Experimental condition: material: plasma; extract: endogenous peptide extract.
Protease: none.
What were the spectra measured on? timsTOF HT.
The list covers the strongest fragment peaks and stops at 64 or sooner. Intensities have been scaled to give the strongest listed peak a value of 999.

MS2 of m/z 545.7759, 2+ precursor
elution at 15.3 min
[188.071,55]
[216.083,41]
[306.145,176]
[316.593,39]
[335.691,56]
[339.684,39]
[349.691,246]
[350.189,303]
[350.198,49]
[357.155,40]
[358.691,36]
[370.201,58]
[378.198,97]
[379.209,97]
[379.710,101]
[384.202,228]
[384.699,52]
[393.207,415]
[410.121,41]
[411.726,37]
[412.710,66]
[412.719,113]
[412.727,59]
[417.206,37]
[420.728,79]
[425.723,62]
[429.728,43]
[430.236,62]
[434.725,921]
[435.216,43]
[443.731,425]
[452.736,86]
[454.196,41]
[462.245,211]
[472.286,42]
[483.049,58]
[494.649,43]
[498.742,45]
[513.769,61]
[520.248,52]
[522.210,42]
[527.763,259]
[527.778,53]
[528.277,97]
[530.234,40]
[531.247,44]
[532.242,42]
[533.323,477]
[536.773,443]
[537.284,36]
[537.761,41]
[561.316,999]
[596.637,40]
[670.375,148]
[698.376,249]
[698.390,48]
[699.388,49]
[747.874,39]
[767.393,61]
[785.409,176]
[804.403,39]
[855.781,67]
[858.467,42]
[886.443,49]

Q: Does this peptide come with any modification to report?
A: Negative.

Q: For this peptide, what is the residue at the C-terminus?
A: Tryptophan [W].

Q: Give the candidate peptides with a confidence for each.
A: RGTFVHSTW
Probability: 95%

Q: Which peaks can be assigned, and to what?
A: 306.145 y2; 349.691 b6 2+; 384.202 b7-H2O 2+; 384.699 b7-NH3 2+; 393.207 b7 2+; 434.725 b8-H2O 2+; 435.216 b8-NH3 2+; 443.731 b8 2+; 462.245 b4; 530.234 y4; 533.323 a5; 536.773 p-H2O 2+; 561.316 b5; 670.375 a6; 698.376 b6; 767.393 b7-H2O; 785.409 b7; 886.443 b8

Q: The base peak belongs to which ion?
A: m/z 561.316 is due to b5, that is, the first 5 residues (RGTFV), charge 1+.